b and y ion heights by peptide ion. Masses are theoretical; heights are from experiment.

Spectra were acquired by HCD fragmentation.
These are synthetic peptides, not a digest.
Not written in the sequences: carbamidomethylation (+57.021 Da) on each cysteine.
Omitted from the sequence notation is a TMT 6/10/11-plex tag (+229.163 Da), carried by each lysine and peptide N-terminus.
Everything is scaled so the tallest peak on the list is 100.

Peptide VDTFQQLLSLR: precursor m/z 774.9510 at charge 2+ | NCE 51
175.119 / 98 "y1+"
288.203 / 11 "y2+"
329.239 / 32 "b1+"
365.235 / 4 "y6++"
375.235 / 9 "y3+"
444.266 / 100 "b2+"
488.319 / 6 "y4+"
545.313 / 89 "b3+"
601.403 / 5 "y5+"
692.382 / 50 "b4+"
729.462 / 2 "y6+"
820.440 / 35 "b5+"
857.520 / 2 "y7+"
948.499 / 12 "b6+"
1004.589 / 1 "y8+"
1061.583 / 2 "b7+"
1105.636 / 4 "y9+"
1220.663 / 1 "y10+"

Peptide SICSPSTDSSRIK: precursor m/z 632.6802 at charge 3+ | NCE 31
317.202 / 8 "b1+"
366.750 / 2 "y4++"
376.276 / 17 "y1+"
410.266 / 100 "y5++"
430.286 / 7 "b2+"
467.780 / 2 "y6++"
489.360 / 13 "y2+"
518.303 / 2 "y7++"
590.317 / 8 "b3+"
610.346 / 11 "y9++"
653.862 / 7 "y10++"
677.349 / 18 "b4+"
704.340 / 14 "b11++"
733.877 / 16 "y11++"
760.882 / 4 "b12++"
790.419 / 14 "y12++"
819.525 / 2 "y5+"
861.434 / 10 "b6+"
962.481 / 2 "b7+"
1077.508 / 40 "b8+"
1164.540 / 1 "b9+"
1219.684 / 3 "y9+"
1306.716 / 2 "y10+"

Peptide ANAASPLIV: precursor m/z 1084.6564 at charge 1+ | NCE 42
231.170 / 4 "y2+"
301.207 / 47 "b1+"
344.254 / 3 "y3+"
415.250 / 100 "b2+"
486.287 / 98 "b3+"
557.324 / 65 "b4+"
644.357 / 30 "b5+"
741.409 / 3 "b6+"
854.493 / 3 "b7+"

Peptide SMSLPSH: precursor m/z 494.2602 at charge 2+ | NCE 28
156.077 / 100 "y1+"
243.109 / 11 "y2+"
317.202 / 2 "b1+"
340.162 / 59 "y3+"
448.243 / 5 "b2+"
453.246 / 2 "y4+"
535.275 / 31 "b3+"
648.359 / 100 "b4+"
745.412 / 5 "b5+"
832.444 / 58 "b6+"

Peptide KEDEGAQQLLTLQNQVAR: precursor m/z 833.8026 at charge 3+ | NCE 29
175.119 / 14 "y1+"
246.156 / 6 "y2+"
358.739 / 4 "b2++"
416.252 / 39 "b3++"
480.774 / 10 "b4++"
509.284 / 8 "b5++"
544.803 / 16 "b6++"
587.326 / 12 "y5+"
587.428 / 2 "b1+"
608.832 / 51 "b7++"
672.862 / 100 "b8++"
715.385 / 33 "y6+"
729.404 / 63 "b9++"
785.946 / 22 "b10++"
828.469 / 84 "y7+"
831.498 / 6 "b3+"
834.955 / 18 "y15++"
836.470 / 10 "b11++"
893.012 / 4 "b12++"
929.516 / 63 "y8+"
957.041 / 4 "b13++"
960.540 / 2 "b4+"
1017.562 / 6 "b5+"
1042.600 / 49 "y9+"
1088.599 / 10 "b6+"
1155.684 / 24 "y10+"
1163.144 / 10 "b17++"
1216.657 / 10 "b7+"
1283.743 / 14 "y11+"
1344.716 / 6 "b8+"
1411.802 / 4 "y12+"
1539.860 / 4 "y14+"
1668.903 / 4 "y15+"

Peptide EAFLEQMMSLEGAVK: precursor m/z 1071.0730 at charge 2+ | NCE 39
359.213 / 73 "b1+"
376.276 / 95 "y1+"
430.250 / 81 "b2+"
475.344 / 35 "y2+"
546.381 / 15 "y3+"
577.318 / 100 "b3+"
603.403 / 57 "y4+"
690.402 / 49 "b4+"
732.445 / 25 "y5+"
819.445 / 50 "b5+"
845.529 / 12 "y6+"
932.561 / 23 "y7+"
947.504 / 49 "b6+"
1063.602 / 19 "y8+"
1078.544 / 25 "b7+"
1194.642 / 10 "y9+"
1209.584 / 12 "b8+"
1296.617 / 11 "b9+"
1322.701 / 8 "y10+"
1409.701 / 3 "b10+"
1451.744 / 5 "y11+"
1538.743 / 3 "b11+"
1564.828 / 3 "y12+"
1595.765 / 2 "b12+"
1666.802 / 3 "b13+"

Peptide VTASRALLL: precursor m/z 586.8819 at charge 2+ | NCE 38
132.102 / 14 "y1+"
245.186 / 55 "y2+"
329.239 / 91 "b1+"
372.242 / 4 "y7++"
372.732 / 100 "b5++"
408.250 / 36 "b6++"
430.286 / 30 "b2+"
464.793 / 85 "b7++"
501.323 / 45 "b3+"
521.335 / 91 "b8++"
585.408 / 7 "y5+"
588.355 / 30 "b4+"
672.440 / 12 "y6+"
743.477 / 22 "y7+"
815.494 / 3 "b6+"
844.525 / 99 "y8+"
928.578 / 6 "b7+"

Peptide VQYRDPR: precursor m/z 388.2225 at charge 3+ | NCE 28
175.119 / 5 "y1+"
272.172 / 54 "y2+"
388.734 / 3 "b4++"
446.248 / 100 "b5++"
457.297 / 2 "b2+"